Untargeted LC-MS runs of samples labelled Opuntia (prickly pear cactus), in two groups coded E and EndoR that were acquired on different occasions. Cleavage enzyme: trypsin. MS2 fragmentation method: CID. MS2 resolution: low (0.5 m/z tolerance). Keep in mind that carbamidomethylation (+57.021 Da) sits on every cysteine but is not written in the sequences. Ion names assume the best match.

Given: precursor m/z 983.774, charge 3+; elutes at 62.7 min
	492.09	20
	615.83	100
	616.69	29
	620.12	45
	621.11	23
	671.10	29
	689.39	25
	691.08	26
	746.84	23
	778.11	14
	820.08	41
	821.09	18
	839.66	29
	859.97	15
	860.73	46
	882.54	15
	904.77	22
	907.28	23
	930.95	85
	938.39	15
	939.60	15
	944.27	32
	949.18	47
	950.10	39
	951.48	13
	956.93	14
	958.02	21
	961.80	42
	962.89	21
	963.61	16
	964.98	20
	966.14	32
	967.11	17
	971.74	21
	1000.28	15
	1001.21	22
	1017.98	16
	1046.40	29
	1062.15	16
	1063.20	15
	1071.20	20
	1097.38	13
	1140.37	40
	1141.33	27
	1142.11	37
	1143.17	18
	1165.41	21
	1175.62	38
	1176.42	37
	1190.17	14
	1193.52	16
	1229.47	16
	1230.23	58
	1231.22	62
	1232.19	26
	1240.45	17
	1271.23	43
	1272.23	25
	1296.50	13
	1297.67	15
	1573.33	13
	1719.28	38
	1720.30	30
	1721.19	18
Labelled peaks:
y4+: 492.09
y12++: 615.83
y6+: 620.12
y6+ isotope: 621.11
y7+: 691.08
y14++: 746.84
y8+: 820.08
y8+ isotope: 821.09
y16++: 839.66
b16++: 860.73
b18++: 944.27
y9+: 949.18
b9+: 1000.28
b19++: 1001.21
y10+: 1062.15
b10+: 1071.20
b11+: 1142.11
b11+ isotope: 1143.17
b22++: 1165.41
b24++: 1229.47
y12+: 1230.23
b12+: 1271.23
b12+ isotope: 1272.23
b16+: 1719.28
b16+ isotope: 1720.30
Best hit: LGLSIEEEEAAEDADM[Oxidation]PALEEAGAEESK
How sure: 0.90
Modifications: oxidation on M16
Calculated monoisotopic mass: 2948.2968 Da
Explained intensity: 46%
Bonds covered: 12 of 27